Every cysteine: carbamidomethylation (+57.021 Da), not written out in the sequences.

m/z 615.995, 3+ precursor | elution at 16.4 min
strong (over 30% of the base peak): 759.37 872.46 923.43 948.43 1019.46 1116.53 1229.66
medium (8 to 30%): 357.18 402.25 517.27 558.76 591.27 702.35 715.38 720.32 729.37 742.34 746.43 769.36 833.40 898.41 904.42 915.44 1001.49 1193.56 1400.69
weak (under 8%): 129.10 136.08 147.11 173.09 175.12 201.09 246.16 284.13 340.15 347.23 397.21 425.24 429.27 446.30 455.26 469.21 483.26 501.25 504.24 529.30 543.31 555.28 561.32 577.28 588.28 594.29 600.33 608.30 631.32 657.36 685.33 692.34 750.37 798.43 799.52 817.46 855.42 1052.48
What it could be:
1. AEGTKIEWNAGKDVTVK - probable, 90%
Mods: none; Formula: C81H132N22O27; Monoisotopic mass: 1844.9632 Da; Matched intensity: 12%; Source protein: Uncharacterized protein (CHLRE_09g416350v5, A8J513); Protein's organism: Chlamydomonas reinhardtii; Residues whose order the peaks leave open: A1-E2, G3-I6, G11-K12, T15-V16
Ion assignments:
129.10 → y1-H2O
147.11 → y1
173.09 → a2
201.09 → b2
347.23 → y3
429.27 → y4-NH3
446.30 → y4
543.31 → y5-H2O
561.32 → y5
600.33 → b6
692.34 → b13-NH3^2
729.37 → b7
746.43 → y7
750.37 → b14^2
817.46 → y8
915.44 → b8
1400.69 → b13
Likely interfering peptide: LPADLESEEAR (2+), giving y1 175.12, y2 246.16, y4 504.24, y5 591.27, y6 720.32, y7 833.40, y8 948.43, y9 1019.46

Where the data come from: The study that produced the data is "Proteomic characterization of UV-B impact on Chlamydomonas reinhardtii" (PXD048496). The sample analysed here came from Chlamydomonas reinhardtii. Sample conditions: material: cells, membrane-enriched pellet; treatment: UV-B; time: 16 h; medium: High Salt Medium. Cleaved with trypsin. For these measurements the instrument was Q Exactive HF.